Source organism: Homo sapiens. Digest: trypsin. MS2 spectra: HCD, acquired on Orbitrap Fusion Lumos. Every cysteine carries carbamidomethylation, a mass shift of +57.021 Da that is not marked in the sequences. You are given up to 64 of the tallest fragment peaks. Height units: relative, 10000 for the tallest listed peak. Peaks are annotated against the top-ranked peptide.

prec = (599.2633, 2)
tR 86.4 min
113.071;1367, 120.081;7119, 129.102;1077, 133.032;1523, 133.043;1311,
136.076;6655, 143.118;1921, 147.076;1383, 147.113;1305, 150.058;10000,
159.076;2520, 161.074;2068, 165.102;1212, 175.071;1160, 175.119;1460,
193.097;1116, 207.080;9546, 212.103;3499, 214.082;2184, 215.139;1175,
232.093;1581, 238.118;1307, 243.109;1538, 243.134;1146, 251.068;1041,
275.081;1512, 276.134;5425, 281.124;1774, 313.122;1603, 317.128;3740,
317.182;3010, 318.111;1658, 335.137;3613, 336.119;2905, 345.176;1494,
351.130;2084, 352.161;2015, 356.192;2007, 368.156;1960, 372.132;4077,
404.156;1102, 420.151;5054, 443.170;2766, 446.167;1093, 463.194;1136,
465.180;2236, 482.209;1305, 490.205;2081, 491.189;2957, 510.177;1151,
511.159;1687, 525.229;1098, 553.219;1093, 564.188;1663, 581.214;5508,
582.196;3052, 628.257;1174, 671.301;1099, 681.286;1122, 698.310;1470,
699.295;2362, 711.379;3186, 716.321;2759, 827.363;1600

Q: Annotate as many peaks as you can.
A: {"y1": 150.06, "y2": 207.08, "y3": 335.14, "y4": 482.21, "b2": 175.07, "b3": 232.09, "b4": 345.18, "b8": 716.32, "y3-H2O": 317.13, "y3-NH3": 318.11, "y4-NH3": 465.18, "b3-H2O": 214.08, "b7-NH3": 628.26, "b8-H2O": 698.31, "b8-NH3": 699.30, "a2": 147.08, "a4": 317.18, "int NGA": 243.11, "int GAF": 276.13, "imm F": 120.08}

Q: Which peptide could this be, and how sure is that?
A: SSGIENGAFQGM
Confidence in the match: almost certain
Next best: nothing close

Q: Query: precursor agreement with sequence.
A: Computed m/z 599.2639, giving -1.0 ppm error.

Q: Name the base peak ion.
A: m/z 150.058 is identified as y1, representing the last residue (M), charge 1+.

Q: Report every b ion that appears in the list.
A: b2, b3, b4 and b8.

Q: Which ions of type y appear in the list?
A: y1, y2, y3 and y4.